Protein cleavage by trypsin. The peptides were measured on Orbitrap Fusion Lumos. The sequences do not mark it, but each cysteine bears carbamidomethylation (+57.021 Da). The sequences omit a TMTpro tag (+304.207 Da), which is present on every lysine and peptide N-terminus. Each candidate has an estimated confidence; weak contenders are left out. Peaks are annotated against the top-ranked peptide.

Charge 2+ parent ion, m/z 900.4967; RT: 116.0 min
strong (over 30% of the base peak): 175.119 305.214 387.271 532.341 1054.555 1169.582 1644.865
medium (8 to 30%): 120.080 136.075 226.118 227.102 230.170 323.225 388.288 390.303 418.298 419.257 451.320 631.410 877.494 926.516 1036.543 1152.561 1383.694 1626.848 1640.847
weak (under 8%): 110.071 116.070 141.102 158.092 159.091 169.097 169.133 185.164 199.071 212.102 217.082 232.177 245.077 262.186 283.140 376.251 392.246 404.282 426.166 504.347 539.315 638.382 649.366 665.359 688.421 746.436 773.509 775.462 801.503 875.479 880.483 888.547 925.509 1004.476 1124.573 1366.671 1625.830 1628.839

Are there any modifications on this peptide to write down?
Yes. To report: deamidation on N4.

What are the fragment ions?
175.12 = y1 +R, 387.27 = y3 +LV, 665.36 = y5 +YD, 925.51 = y7 +IF, 1054.56 = y8 +E, 1169.58 = y9 +N[Deamidated], 418.30 = b1 +I, 532.34 = b2 +N, 631.41 = b3 +V, 746.44 = b4 +N[Deamidated], 875.48 = b5 +E, 158.09 = y1-NH3, 1036.54 = y8-H2O, 1152.56 = y9-NH3, 390.30 = a1, 504.35 = a2, 217.08 = int N[Deamidated]E-CO, 245.08 = int N[Deamidated]E, 426.17 = int FYD, 120.08 = imm F, 136.08 = imm Y, 305.21 = intact tag

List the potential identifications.
INVN[Deamidated]EIFYDLVR (very high)

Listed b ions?
b1, b2, b3, b4 and b5.